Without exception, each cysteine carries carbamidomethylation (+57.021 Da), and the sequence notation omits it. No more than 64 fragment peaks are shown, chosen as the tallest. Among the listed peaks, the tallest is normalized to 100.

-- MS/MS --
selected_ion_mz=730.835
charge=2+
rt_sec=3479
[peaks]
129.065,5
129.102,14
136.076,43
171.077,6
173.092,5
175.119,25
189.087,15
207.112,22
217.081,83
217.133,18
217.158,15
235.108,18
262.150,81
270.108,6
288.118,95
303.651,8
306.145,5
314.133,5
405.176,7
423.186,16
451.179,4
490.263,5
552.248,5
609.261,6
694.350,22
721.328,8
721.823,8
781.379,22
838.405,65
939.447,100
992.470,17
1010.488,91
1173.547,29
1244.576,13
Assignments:
y1+ +R 175.119
y2+ +S 262.150
y4+ +LD 490.263
y6+ +GF 694.350
y7+ +S 781.379
y8+ +G 838.405
y9+ +T 939.447
y10+ +A 1010.488
y11+ +Y 1173.547
y12+ +A 1244.576
b2+ +TD 217.081
b3+ +A 288.118
b4+ +Y 451.179
y10-H2O+ 992.470
b3-H2O+ 270.108
a2+ 189.087
a4+ 423.186
prec-H2O++ 721.823
internal AT 173.092
internal AY-CO 207.112
internal AY 235.108
internal AYA 306.145
immonium Y 136.076
Peptide: TDAYATGSGFLDSR
Estimated confidence: 99%
Modifications: none
Formula: C62H93N17O24
Calculated mass: 1459.6579 Da
Share of listed intensity explained: 89%
Source protein: LysR family transcriptional regulator (IGS65_003870, A0AAX1K538)
Neutral mass: 1459.655 Da
Residues the ladder does not order: T1-D2, G9-F10, L11-D12

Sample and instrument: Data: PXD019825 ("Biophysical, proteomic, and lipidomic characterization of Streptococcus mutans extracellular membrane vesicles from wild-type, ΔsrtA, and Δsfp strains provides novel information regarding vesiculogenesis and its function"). The biological material was derived from Streptococcus mutans serotype C. Conditions of this sample: material: cytoplasmic membrane; medium: Terleckyj defined medium; genotype: srtA deletion. The proteins were cleaved with trypsin. What were the spectra measured on? Q Exactive HF.